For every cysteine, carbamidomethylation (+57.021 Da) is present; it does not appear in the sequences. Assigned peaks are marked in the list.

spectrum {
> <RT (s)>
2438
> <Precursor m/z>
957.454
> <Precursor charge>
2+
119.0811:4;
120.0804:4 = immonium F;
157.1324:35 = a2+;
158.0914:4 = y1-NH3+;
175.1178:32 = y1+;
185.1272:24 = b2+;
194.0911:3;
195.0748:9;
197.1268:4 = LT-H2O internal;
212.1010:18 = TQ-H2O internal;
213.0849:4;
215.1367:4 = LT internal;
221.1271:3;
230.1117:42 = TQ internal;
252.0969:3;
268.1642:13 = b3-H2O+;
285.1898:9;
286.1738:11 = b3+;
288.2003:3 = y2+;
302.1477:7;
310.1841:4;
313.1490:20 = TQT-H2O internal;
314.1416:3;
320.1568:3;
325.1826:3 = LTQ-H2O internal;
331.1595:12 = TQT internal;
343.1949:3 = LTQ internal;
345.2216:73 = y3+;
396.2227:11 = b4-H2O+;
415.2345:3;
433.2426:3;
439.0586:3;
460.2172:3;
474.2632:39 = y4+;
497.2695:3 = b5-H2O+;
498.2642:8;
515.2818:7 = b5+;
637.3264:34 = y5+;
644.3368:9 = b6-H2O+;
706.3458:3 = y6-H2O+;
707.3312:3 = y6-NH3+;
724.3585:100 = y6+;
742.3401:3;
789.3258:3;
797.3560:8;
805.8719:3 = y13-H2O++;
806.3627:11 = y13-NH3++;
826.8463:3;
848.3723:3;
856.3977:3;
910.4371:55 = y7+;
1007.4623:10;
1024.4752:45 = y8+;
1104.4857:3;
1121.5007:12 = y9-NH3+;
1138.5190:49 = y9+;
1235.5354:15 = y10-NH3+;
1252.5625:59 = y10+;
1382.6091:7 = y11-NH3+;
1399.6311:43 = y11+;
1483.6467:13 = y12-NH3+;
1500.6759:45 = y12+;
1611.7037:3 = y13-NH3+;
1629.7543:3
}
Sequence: ALTQTFNNNWSYEGLR
Probability correct: 0.99
Modifications: none
Bond coverage: 14 of 15
Source protein: Fasciculation and elongation protein zeta-1 (FEZ1, Q99689)
Location: 210-225
Species: Homo sapiens
Residues the ladder does not order: A1-L2

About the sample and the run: The sample was taken from Homo sapiens. Acquired with HCD fragmentation.